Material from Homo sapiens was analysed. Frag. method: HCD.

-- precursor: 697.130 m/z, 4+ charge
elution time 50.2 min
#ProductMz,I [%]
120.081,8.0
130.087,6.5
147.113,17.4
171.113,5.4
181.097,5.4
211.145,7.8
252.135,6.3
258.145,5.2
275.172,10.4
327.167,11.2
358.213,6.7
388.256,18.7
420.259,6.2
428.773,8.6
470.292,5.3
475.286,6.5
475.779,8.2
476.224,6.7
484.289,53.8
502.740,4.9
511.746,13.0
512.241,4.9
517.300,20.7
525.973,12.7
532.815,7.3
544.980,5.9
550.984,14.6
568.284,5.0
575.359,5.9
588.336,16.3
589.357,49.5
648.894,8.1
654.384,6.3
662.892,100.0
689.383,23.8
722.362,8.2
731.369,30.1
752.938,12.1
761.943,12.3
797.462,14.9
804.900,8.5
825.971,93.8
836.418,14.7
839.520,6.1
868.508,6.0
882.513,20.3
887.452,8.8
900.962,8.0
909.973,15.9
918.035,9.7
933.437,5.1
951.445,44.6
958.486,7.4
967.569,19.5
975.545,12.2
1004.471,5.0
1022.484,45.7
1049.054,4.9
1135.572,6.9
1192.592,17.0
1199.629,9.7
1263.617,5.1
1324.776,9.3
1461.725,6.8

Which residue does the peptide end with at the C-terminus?
Lysine (K).

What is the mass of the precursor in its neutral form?
The m/z less the proton mass (1.00728), all multiplied by 4, is 2784.491 Da.

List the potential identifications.
RKLPVSSAQPLFPTAGLADM(+15.99)TAELQK
P(correct): 0.99

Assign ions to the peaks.
662.892 b12 2+, 825.971 b16 2+, 484.289 b9 2+, 589.357 b11 2+, 1022.484 y9, 951.445 y8, 731.369 y14 2+, 689.383 y6, 517.300 y4, 882.513 b17 2+, 967.569 b9, 388.256 y3, 147.113 y1, 1192.592 y11, 588.336 y5, 909.973 y17 2+, 797.462 b15 2+, 836.418 y7, 550.984 b16 3+, 511.746 y9 2+, 761.943 b14 2+, 975.545 b19 2+, 752.938 b14-H2O 2+, 327.167 internal-PTAG, 275.172 y2, 1199.629 b23 2+, 918.035 b18 2+, 1324.776 b12, 887.452 y8-CH4SO, 804.900 y15 2+, 722.362 y14-H2O 2+, 475.779 b9-NH3 2+, 900.962 y17-H2O 2+, 120.081 imm. F, 211.145 internal-LP, 958.486 y9-CH4SO, 532.815 b10 2+, 1135.572 y10, 1461.725 y14, 358.213 internal-PLF, 476.224 y8 2+, 475.286 b9-H2O 2+, 130.087 y1-NH3, 654.384 b12-NH3 2+, 420.259 b8 2+, 171.113 internal-GL, 258.145 y2-NH3, 933.437 y8-H2O, 1263.617 y12, 568.284 y10 2+, 1004.471 y9-H2O, 1049.054 b20 2+, 502.740 y9-H2O 2+

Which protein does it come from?
Signal-transducing adaptor protein 2 (STAP2, Q9UGK3), residues 368 to 393.

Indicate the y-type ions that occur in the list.
y1, y2, y3, y4, y5, y6, y7, y8, y9, y10, y11, y12, y14, y15 and y17.